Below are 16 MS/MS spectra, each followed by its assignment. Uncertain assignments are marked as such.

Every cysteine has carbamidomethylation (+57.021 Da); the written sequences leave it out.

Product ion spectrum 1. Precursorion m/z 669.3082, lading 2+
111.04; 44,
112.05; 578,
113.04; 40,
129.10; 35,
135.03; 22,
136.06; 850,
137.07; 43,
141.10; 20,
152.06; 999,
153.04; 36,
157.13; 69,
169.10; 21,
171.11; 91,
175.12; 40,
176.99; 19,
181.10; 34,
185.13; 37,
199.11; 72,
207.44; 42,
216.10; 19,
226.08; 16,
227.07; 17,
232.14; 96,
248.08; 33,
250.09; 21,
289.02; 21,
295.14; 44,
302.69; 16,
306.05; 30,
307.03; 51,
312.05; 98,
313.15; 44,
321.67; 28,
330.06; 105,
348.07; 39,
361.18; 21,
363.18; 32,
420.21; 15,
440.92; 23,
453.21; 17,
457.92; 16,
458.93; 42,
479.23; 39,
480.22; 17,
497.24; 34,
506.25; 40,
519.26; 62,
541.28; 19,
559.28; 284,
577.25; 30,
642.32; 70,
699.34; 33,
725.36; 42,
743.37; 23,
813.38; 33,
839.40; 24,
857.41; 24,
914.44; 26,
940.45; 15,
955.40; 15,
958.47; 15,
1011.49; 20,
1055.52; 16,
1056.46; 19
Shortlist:
  IAPTNTT(+79.97)PTEGR	0.98
Modifications: phosphorylation on T7
Theoretical neutral mass: 1336.6024 Da
Precursor mass error: -0.4 ppm
Protein's organism: Neurospora crassa
Measured neutral mass: 1336.602 Da
Order taken from the database: I1-A2, P3-T4, N5-T7, P8-T9
Assignments:
175.12 y1+
232.14 y2+
361.18 y3+
559.28 y5+
955.40 y8+
577.25 y10++
185.13 b2+
541.28 y5-H2O+
642.32 y6-H3PO4+
321.67 y6-H3PO4++
743.37 y7-H3PO4+
857.41 y8-H3PO4+
958.47 y9-H3PO4+
1055.52 y10-H3PO4+
157.13 a2+

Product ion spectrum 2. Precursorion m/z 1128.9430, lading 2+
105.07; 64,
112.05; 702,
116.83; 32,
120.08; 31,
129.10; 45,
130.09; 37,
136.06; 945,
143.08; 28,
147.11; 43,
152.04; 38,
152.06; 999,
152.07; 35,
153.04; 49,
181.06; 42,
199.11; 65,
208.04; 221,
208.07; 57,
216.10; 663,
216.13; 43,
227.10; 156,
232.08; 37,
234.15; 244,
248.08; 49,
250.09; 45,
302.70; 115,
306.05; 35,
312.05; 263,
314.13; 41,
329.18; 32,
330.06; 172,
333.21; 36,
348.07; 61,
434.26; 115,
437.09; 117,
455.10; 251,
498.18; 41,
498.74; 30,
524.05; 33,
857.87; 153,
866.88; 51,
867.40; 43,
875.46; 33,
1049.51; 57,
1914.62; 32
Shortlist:
  SQIPES(+79.97)SDGESSASAT(+79.97)ETVSK	0.20
  SQIPESS(+79.97)DGESSASAT(+79.97)ETVSK	0.20
  SQIPES(+79.97)SDGESSAS(+79.97)ATETVSK	0.15
  SQIPESS(+79.97)DGESSAS(+79.97)ATETVSK	0.15
  something else	0.30
The peaks do not settle the modification site.
Measured neutral mass: 2255.871 Da
Assignments for the first candidate:
147.11 y1+
234.15 y2+
333.21 y3+
434.26 y4+
216.10 b2+
329.18 b3+
129.10 y1-H2O+
130.09 y1-NH3+
216.13 y2-H2O+
875.46 y9-H3PO4+
1049.51 y11-H3PO4+

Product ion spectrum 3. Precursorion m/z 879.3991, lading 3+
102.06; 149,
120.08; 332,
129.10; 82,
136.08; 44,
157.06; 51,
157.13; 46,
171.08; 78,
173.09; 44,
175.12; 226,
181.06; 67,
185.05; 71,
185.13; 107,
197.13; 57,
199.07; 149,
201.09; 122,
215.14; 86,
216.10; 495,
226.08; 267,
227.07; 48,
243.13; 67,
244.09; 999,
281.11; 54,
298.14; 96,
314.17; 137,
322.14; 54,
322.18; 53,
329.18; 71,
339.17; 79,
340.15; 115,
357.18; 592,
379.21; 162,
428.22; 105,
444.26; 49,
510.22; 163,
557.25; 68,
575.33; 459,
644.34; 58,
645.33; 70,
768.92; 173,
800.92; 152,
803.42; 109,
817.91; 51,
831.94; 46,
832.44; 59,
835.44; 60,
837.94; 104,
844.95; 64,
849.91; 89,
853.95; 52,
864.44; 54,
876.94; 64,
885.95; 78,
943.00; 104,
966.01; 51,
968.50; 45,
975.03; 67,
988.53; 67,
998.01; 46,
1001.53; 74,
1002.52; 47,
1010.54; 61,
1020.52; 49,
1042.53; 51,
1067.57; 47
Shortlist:
  NELAELTS(+79.97)PTLTRPGSM(+15.99)S(+79.97)PVGFR	0.80
  NELAELTS(+79.97)PTLTRPGS(+79.97)M(+15.99)SPVGFR	0.05
  NELAELT(+79.97)SPTLTRPGSM(+15.99)S(+79.97)PVGFR	0.05
The peaks do not settle the modification site.
Protein's organism: Neurospora crassa
Measured neutral mass: 2635.175 Da
Assignments for the first candidate:
175.12 y1+
379.21 y3+
575.33 y5+
849.91 y15++
244.09 b2+
357.18 b3+
428.22 b4+
557.25 b5+
800.92 y15-H3PO4++
226.08 b2-H2O+
227.07 b2-NH3+
339.17 b3-H2O+
340.15 b3-NH3+
216.10 a2+
329.18 a3+
157.13 internal-LA-CO
173.09 internal-AE-CO
185.13 internal-LA
197.13 internal-PV
201.09 internal-AE
215.14 internal-LT
243.13 internal-EL
314.17 internal-ELA
102.06 imm E
120.08 imm F

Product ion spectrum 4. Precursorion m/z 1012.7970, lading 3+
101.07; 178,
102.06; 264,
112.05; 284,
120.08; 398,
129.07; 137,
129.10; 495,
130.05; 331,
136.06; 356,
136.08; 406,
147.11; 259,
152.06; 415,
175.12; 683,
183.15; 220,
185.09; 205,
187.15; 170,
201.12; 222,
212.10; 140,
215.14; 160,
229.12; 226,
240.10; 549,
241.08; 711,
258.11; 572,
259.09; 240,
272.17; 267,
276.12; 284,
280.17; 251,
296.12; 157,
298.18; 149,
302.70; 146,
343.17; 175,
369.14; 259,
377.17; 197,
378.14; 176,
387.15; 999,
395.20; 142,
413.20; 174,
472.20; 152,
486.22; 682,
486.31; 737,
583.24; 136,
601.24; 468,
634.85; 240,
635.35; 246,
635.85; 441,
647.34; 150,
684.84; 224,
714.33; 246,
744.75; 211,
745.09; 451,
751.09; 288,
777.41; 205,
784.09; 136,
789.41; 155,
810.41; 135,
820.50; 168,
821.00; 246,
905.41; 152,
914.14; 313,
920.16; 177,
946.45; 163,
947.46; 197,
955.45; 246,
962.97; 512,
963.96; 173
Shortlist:
  (+42.01)-SEQVDLTTIPIS(+79.97)PEGGNTNGDAAAAKDDK	0.50
  (+42.01)-SEQVDLTTIPISPEGGNT(+79.97)NGDAAAAKDDK	0.35
  something else	0.15
The peaks do not settle the modification site.
Protein's organism: Neurospora crassa
Measured neutral mass: 3035.369 Da
Assignments for the first candidate:
147.11 y1+
377.17 y3+
647.34 y6+
789.41 y8+
130.05 b1+
259.09 b2+
387.15 b3+
486.22 b4+
601.24 b5+
714.33 b6+
129.10 y1-H2O+
955.45 y20-H3PO4++
241.08 b2-H2O+
369.14 b3-H2O+
583.24 b5-H2O+
102.06 a1+
258.11 internal-DAA
472.20 internal-EQVD
101.07 imm Q

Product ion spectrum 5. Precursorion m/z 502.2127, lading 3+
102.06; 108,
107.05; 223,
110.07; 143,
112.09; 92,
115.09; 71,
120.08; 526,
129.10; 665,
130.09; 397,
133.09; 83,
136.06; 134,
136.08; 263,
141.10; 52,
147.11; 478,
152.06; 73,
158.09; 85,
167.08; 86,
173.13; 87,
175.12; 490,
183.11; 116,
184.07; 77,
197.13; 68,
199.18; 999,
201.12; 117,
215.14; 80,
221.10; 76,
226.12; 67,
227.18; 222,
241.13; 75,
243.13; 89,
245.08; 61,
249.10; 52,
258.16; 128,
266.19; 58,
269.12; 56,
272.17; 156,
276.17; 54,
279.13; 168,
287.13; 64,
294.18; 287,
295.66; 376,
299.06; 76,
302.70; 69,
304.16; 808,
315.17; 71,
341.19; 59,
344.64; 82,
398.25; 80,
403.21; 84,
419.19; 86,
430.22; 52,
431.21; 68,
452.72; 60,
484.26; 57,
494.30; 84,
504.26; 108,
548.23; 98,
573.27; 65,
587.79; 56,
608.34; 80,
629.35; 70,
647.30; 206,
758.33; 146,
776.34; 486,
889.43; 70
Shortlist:
  TRT(+79.97)YS(+79.97)QNSLFK	0.90
  TRTY(+79.97)S(+79.97)QNSLFK	0.05
The peaks do not settle the modification site.
Modifications: phosphorylation on T3 and phosphorylation on S5
Theoretical neutral mass: 1503.6160 Da
Precursor mass error: +0.2 ppm
Protein's organism: Neurospora crassa
Measured neutral mass: 1503.616 Da
Order taken from the database: T1-R2, T3-Q6, S8-L9
Assignments for the first candidate:
147.11 y1+
294.18 y2+
494.30 y4+
608.34 y5+
258.16 b2+
129.10 y1-H2O+
130.09 y1-NH3+
276.17 y2-H2O+
403.21 y7-H3PO4++
241.13 b2-NH3+
341.19 b3-H3PO4+
504.26 b4-H3PO4+
112.09 imm R-NH3
120.08 imm F
136.08 imm Y

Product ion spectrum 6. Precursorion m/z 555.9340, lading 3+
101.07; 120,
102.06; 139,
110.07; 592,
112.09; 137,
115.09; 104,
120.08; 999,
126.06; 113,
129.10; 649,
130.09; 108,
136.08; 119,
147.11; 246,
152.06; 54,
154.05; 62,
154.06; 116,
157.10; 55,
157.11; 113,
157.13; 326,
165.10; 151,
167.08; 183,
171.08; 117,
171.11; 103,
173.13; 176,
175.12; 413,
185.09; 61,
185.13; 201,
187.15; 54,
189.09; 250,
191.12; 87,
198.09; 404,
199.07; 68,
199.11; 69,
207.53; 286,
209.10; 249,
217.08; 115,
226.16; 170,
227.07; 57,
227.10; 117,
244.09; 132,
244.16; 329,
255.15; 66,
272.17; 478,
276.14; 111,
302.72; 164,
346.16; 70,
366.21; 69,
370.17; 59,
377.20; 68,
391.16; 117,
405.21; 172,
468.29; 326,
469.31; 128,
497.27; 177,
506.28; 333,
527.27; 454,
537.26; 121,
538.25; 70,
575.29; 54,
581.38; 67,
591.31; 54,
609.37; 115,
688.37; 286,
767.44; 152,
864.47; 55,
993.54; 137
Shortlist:
  LAFQDPESAAS(+79.97)PKPK	0.95
  LAFQDPES(+79.97)AASPKPK	0.05
The peaks do not settle the modification site.
Modifications: phosphorylation on S11
Theoretical neutral mass: 1664.7811 Da
Precursor mass error: -0.6 ppm
Protein's organism: Neurospora crassa
Measured neutral mass: 1664.780 Da
Order taken from the database: L1-A2, F3-D5, P6-S11, P12-K13
Assignments for the first candidate:
147.11 y1+
244.16 y2+
469.31 y4+
185.13 b2+
575.29 b5+
129.10 y1-H2O+
130.09 y1-NH3+
226.16 y2-H2O+
609.37 y6-H3PO4+
767.44 y8-H3PO4+
993.54 y10-H3PO4+
497.27 y10-H3PO4++
537.26 y10-H2O++
157.13 a2+
391.16 internal-FQD
101.07 imm Q
102.06 imm E
120.08 imm F

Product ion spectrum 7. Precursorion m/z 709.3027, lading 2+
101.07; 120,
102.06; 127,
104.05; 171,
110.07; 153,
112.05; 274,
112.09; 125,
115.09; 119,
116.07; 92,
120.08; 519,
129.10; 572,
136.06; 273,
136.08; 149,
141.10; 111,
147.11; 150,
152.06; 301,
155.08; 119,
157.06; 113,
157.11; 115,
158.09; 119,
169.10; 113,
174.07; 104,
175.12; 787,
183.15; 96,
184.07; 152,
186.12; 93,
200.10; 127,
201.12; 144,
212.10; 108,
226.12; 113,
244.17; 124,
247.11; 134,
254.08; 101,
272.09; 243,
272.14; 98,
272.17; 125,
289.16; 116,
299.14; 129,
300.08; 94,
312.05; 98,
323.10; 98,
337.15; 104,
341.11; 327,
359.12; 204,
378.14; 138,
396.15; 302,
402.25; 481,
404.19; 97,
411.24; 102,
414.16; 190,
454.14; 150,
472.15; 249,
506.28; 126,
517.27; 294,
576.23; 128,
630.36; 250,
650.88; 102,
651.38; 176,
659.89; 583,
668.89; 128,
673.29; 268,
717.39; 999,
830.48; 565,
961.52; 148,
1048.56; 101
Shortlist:
  SS(+79.97)DSMLSIDLNR	0.70
  S(+79.97)SDSMLSIDLNR	0.25
The peaks do not settle the modification site.
Protein's organism: Neurospora crassa
Measured neutral mass: 1416.591 Da
Assignments for the first candidate:
175.12 y1+
289.16 y2+
402.25 y3+
517.27 y4+
630.36 y5+
717.39 y6+
830.48 y7+
961.52 y8+
1048.56 y9+
157.11 y1-H2O+
158.09 y1-NH3+
272.14 y2-NH3+
157.06 b2-H3PO4+
272.09 b3-H3PO4+
359.12 b4-H3PO4+
104.05 imm M
112.09 imm R-NH3

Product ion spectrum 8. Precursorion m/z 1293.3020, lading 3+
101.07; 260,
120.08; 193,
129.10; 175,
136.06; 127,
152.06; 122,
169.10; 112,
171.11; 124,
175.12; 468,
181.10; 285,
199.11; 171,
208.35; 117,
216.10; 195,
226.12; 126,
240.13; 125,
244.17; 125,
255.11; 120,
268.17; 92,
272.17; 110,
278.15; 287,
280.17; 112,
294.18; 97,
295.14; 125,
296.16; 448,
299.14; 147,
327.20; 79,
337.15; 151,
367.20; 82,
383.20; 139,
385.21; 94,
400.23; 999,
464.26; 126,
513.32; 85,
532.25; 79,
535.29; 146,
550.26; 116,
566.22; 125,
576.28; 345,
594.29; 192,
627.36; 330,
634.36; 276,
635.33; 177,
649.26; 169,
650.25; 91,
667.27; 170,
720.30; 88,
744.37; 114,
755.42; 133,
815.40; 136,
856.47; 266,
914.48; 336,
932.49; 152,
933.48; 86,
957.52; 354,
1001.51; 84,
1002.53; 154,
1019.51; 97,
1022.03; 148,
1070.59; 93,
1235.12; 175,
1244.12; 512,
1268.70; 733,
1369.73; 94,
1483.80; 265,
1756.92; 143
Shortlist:
  TSQPPT(+79.97)PAAVSFGFQNNPTVSSVNTPTLTTQGGLPQR	0.35
  TS(+79.97)QPPTPAAVSFGFQNNPTVSSVNTPTLTTQGGLPQR	0.30
  T(+79.97)SQPPTPAAVSFGFQNNPTVSSVNTPTLTTQGGLPQR	0.15
  TSQPPTPAAVS(+79.97)FGFQNNPTVSSVNTPTLTTQGGLPQR	0.05
  something else	0.15
The peaks do not settle the modification site.
Protein's organism: Neurospora crassa
Measured neutral mass: 3876.884 Da
Assignments for the first candidate:
175.12 y1+
400.23 y3+
513.32 y4+
627.36 y6+
755.42 y7+
856.47 y8+
957.52 y9+
1070.59 y10+
1268.70 y12+
1369.73 y13+
1483.80 y14+
1756.92 y17+
383.20 y3-NH3+
299.14 b3-H2O+
594.29 b6-H3PO4+
932.49 b10-H3PO4+
1019.51 b11-H3PO4+
240.13 internal-PAA
268.17 internal-GLP
385.21 internal-PTVS
101.07 imm Q
120.08 imm F

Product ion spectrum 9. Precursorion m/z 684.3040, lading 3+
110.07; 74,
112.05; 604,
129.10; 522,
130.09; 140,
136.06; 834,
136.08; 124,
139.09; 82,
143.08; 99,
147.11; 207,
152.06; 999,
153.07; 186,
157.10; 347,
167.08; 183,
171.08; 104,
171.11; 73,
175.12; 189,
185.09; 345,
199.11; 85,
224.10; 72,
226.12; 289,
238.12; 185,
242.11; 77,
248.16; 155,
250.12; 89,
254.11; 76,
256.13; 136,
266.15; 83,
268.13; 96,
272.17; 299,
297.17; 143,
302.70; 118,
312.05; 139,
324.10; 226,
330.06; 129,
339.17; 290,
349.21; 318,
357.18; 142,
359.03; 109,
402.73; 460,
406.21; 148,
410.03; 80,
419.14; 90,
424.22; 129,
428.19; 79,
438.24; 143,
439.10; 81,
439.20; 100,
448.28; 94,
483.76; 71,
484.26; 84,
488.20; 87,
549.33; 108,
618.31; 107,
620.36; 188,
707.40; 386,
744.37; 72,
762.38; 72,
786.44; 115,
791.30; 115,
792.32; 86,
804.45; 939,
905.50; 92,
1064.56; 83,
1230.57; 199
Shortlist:
  GVS(+79.97)PTPSATS(+79.97)TTPSATVTTK	0.35
  GVS(+79.97)PTPSAT(+79.97)STTPSATVTTK	0.25
  GVS(+79.97)PTPS(+79.97)ATSTTPSATVTTK	0.15
  GVS(+79.97)PTPSATST(+79.97)TPSATVTTK	0.10
The peaks do not settle the modification site.
Protein's organism: Neurospora crassa
Measured neutral mass: 2049.890 Da
Assignments for the first candidate:
147.11 y1+
248.16 y2+
349.21 y3+
448.28 y4+
549.33 y5+
620.36 y6+
707.40 y7+
804.45 y8+
402.73 y8++
905.50 y9+
157.10 b2+
324.10 b3+
130.09 y1-NH3+
786.44 y8-H2O+
139.09 b2-H2O+
226.12 b3-H3PO4+
424.22 b5-H3PO4+
129.10 a2+
238.12 internal-PSA-H2O
256.13 internal-PSA
357.18 internal-TPSA

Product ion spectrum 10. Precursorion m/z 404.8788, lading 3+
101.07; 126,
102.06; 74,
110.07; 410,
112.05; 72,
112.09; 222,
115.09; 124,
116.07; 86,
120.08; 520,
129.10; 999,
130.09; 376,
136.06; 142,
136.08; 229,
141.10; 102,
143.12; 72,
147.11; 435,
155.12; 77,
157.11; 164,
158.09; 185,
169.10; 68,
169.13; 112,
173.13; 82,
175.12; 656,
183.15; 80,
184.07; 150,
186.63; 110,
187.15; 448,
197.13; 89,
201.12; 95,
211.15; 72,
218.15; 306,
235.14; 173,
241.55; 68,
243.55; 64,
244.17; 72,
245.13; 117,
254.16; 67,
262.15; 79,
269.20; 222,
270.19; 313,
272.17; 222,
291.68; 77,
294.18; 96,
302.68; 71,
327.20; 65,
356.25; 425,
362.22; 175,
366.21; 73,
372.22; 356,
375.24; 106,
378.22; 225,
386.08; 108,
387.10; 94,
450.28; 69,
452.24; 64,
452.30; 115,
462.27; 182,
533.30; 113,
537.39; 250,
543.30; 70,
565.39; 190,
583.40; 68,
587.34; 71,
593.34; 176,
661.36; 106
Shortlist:
  RRS(+79.97)SLASLSR	0.50
  RRSS(+79.97)LASLSR	0.50
The peaks do not settle the modification site.
Protein's organism: Neurospora crassa
Measured neutral mass: 1211.615 Da
Assignments for the first candidate:
175.12 y1+
262.15 y2+
375.24 y3+
462.27 y4+
533.30 y5+
157.11 b2++
158.09 y1-NH3+
245.13 y2-NH3+
235.14 b4-H3PO4++
291.68 b5-H3PO4++
327.20 b6-H3PO4++
372.22 parent-H3PO4+++
112.09 imm R-NH3

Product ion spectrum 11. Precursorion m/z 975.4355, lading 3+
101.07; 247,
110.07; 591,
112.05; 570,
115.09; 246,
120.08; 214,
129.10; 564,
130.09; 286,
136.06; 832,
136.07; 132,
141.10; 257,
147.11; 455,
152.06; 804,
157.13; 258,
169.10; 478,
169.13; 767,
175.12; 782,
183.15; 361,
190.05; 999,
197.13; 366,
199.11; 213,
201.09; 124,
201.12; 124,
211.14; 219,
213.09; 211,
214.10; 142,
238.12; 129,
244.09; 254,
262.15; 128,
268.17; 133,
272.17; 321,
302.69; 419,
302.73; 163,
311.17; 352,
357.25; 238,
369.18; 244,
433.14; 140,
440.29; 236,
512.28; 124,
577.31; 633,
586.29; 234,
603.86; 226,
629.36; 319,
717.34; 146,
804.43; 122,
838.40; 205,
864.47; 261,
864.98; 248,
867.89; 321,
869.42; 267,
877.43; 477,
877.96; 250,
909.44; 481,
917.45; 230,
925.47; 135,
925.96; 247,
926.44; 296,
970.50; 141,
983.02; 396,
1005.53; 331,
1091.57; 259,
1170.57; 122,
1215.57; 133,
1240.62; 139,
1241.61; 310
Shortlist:
  ALGTTHEQASS(+79.97)PAPVNNTWNTET(+79.97)PIK	0.35
  ALGTTHEQASSPAPVNNT(+79.97)WNTET(+79.97)PIK	0.10
  ALGTTHEQAS(+79.97)SPAPVNNTWNTET(+79.97)PIK	0.10
  something else	0.45
The peaks do not settle the modification site.
Measured neutral mass: 2923.285 Da
Assignments for the first candidate:
147.11 y1+
357.25 y3+
838.40 b8+
909.44 b9+
129.10 y1-H2O+
130.09 y1-NH3+
440.29 y4-H3PO4+
970.50 y8-H3PO4+
157.13 a2+
101.07 imm Q
110.07 imm H

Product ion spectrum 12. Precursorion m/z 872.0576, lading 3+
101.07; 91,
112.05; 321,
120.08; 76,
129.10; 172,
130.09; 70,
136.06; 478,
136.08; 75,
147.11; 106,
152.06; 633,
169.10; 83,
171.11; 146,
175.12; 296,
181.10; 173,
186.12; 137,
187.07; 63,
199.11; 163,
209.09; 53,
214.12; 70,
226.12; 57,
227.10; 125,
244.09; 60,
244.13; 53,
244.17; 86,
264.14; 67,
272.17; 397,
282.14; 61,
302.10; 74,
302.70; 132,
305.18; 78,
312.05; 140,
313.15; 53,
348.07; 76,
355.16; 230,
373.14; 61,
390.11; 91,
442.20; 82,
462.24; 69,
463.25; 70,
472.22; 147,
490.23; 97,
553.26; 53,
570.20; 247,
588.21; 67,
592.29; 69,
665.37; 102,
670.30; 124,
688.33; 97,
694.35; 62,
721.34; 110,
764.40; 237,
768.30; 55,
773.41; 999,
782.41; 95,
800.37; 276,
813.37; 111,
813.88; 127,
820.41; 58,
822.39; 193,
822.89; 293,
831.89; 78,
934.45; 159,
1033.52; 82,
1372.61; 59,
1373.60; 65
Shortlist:
  (-17.03)-QPT(+79.97)PTPTPEQPTNEVNVEESASAK	0.90
  (-17.03)-QPTPT(+79.97)PTPEQPTNEVNVEESASAK	0.05
The peaks do not settle the modification site.
Modifications: cyclisation to pyroglutamate on the N-terminus and phosphorylation on T3
Theoretical neutral mass: 2613.1483 Da
Precursor mass error: +1.0 ppm
Protein's organism: Neurospora crassa
Measured neutral mass: 2613.151 Da
Order taken from the database: Q1-P2, P4-T5, P6-E14, S20-A21, S22-A23
Assignments for the first candidate:
147.11 y1+
305.18 y3+
463.25 y5+
592.29 y6+
721.34 y7+
820.41 y8+
934.45 y9+
1033.52 y10+
209.09 b2+
390.11 b3+
588.21 b5+
129.10 y1-H2O+
130.09 y1-NH3+
490.23 b5-H3PO4+
570.20 b5-H2O+
688.33 b7-H3PO4+
768.30 b7-H2O+
181.10 a2+
101.07 imm Q

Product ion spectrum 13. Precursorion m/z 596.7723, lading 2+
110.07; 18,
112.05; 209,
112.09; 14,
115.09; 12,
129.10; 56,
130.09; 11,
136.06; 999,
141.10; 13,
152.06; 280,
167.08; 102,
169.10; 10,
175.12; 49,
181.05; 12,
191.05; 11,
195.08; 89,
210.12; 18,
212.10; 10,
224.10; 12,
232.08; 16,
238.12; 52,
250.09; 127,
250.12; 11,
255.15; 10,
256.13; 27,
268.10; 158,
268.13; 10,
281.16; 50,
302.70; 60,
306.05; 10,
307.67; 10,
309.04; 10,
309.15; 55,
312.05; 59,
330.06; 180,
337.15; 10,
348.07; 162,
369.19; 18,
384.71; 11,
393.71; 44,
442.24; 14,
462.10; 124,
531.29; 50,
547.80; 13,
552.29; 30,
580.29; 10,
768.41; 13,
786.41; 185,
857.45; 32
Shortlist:
  AS(+79.97)PAPGTPATSR	0.90
Modifications: phosphorylation on S2
Theoretical neutral mass: 1191.5285 Da
Precursor mass error: +1.3 ppm
Protein's organism: Neurospora crassa
Measured neutral mass: 1191.530 Da
Order taken from the database: A1-P3, P5-T7, P8-S11
Assignments:
175.12 y1+
531.29 y5+
786.41 y8+
393.71 y8++
857.45 y9+
307.67 y6-H2O++
768.41 y8-H2O+
384.71 y8-H2O++
238.12 b3-H3PO4+
309.15 b4-H3PO4+
112.09 imm R-NH3

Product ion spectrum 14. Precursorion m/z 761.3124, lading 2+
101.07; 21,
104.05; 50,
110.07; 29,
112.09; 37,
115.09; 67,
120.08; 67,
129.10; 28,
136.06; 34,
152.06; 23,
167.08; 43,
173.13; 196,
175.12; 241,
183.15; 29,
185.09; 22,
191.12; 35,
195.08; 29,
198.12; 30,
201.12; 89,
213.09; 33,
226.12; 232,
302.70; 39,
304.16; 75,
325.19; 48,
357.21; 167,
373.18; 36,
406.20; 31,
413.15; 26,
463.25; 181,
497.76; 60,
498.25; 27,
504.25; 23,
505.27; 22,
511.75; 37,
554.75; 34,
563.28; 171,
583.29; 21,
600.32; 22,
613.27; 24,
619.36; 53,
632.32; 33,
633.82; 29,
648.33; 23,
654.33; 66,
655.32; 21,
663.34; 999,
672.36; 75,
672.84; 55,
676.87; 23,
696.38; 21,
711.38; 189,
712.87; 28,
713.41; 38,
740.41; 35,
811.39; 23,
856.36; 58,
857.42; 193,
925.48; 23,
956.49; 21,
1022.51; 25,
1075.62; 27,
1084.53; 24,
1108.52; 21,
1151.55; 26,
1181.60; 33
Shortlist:
  SLMS(+79.97)PDIARS(+79.97)ER	0.98
Modifications: phosphorylation on S4 and phosphorylation on S10
Theoretical neutral mass: 1520.6096 Da
Precursor mass error: +0.5 ppm
Protein's organism: Neurospora crassa
Measured neutral mass: 1520.610 Da
Order taken from the database: S1-L2, M3-D6, I7-S10
Assignments:
175.12 y1+
304.16 y2+
811.39 y6+
201.12 b2+
373.18 y3-H3PO4+
600.32 y5-H3PO4+
713.41 y6-H3PO4+
357.21 y6-H3PO4++
925.48 y8-H3PO4+
463.25 y8-H3PO4++
613.27 b6-H3PO4+
173.13 a2+
104.05 imm M
112.09 imm R-NH3

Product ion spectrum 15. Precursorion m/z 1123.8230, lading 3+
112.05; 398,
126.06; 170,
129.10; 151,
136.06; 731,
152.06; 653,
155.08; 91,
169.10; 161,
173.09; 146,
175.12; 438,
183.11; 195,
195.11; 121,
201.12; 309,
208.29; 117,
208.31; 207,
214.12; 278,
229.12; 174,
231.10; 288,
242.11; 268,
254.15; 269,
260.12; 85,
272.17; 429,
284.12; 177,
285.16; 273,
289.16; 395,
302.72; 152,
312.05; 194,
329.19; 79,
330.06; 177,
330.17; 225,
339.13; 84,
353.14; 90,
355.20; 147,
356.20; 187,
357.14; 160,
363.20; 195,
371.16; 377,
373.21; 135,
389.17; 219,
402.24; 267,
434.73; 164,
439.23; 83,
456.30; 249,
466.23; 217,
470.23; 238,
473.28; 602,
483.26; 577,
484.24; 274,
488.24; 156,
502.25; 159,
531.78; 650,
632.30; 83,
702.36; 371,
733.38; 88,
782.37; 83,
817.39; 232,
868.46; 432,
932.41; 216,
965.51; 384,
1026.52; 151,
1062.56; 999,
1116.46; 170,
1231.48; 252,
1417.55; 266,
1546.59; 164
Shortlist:
  AAAAATQMS(+79.97)SKPDNSTATQS(+79.97)GGNPPPAEDLAPR	0.15
  AAAAATQMSS(+79.97)KPDNSTATQS(+79.97)GGNPPPAEDLAPR	0.10
  AAAAATQMSSKPDNS(+79.97)TATQS(+79.97)GGNPPPAEDLAPR	0.05
  AAAAATQMSSKPDNSTAT(+79.97)QS(+79.97)GGNPPPAEDLAPR	0.05
  something else	0.65
The peaks do not settle the modification site.
Measured neutral mass: 3368.447 Da
Assignments for the first candidate:
175.12 y1+
272.17 y2+
456.30 y4+
868.46 y8+
434.73 y8++
965.51 y9+
483.26 y9++
1062.56 y10+
531.78 y10++
214.12 b3+
285.16 b4+
356.20 b5+
439.23 b6-H2O+
242.11 internal-STA-H2O
260.12 internal-STA
363.20 internal-PPPA

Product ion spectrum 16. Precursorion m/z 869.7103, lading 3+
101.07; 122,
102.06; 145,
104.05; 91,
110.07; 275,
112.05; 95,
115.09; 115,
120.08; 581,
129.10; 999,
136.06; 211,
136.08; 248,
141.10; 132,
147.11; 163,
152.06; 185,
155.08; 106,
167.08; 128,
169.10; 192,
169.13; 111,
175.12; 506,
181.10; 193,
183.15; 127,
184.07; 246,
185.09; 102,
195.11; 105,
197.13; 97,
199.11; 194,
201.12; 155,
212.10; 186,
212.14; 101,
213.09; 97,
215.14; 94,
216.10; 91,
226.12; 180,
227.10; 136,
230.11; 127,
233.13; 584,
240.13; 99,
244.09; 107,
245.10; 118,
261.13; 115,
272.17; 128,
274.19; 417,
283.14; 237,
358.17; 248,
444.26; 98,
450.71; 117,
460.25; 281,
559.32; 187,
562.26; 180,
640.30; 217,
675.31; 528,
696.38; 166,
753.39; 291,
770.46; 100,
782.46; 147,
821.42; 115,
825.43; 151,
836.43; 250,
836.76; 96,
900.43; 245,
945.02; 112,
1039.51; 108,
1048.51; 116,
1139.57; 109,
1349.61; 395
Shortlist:
  KNDPNAIM(+15.99)PYPES(+79.97)NDEHVGEVR	0.99
Modifications: oxidation on M8 and phosphorylation on S13
Theoretical neutral mass: 2606.1108 Da
Precursor mass error: -0.7 ppm
Protein's organism: Neurospora crassa
Measured neutral mass: 2606.109 Da
Order taken from the database: K1-D3, P4-A6, P9-D15, G19-E20
Assignments:
175.12 y1+
274.19 y2+
460.25 y4+
559.32 y5+
696.38 y6+
825.43 y7+
358.17 b3+
640.30 b6+
753.39 b7+
900.43 b8+
450.71 b8++
562.26 y10-H3PO4++
1349.61 y12-H3PO4+
675.31 y12-H3PO4++
226.12 b2-NH3+
836.43 b8-CH4SO+
283.14 internal-PNA
102.06 imm E
104.05 imm M
110.07 imm H
136.08 imm Y

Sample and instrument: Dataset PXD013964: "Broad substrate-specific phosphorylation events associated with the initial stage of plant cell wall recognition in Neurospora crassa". Sampled organism(s): Neurospora crassa. Proteins were cut into peptides with trypsin. Mass spectrometer used: Q Exactive.